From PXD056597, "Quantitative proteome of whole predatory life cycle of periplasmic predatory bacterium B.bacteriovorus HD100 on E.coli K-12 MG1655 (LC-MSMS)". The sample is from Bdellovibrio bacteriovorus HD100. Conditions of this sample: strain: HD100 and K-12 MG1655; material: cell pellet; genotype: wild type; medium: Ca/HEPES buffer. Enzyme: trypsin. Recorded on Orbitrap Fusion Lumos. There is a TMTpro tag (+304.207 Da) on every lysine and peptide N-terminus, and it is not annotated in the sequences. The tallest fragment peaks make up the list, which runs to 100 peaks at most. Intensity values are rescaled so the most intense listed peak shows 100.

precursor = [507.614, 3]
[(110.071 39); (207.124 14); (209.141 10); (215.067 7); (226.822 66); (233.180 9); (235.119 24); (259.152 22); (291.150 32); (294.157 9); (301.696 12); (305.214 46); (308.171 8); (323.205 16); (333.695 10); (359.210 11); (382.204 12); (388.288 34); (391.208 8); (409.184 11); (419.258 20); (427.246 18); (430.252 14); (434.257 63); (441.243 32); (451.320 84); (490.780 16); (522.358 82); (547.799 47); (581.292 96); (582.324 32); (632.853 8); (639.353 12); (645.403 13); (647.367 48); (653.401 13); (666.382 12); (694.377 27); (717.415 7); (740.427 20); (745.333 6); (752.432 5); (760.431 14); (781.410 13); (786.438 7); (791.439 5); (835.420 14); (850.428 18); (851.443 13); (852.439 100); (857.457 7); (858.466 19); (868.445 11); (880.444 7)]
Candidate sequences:
- EM(ox)ISSMAK | 0.99
Modifications: oxidation on M2 | Cleavages seen: 7 of 7 | Source protein: Alanine dehydrogenase (alaDH, Q6MKC3) | Protein positions: 253-260 | Taxon: Bdellovibrio bacteriovorus | Measured neutral mass: 1519.820 Da | Residues whose order the peaks leave open: none
Marked peaks:
b2	581.292
y1	451.320
y2	522.358
b1	434.257
cleaved tag	305.214
b3	694.377
y4	740.427
b5-H2O	850.428
b4	781.410
y3	653.401
a3	666.382
b5	868.445
b4-CH4SO	717.415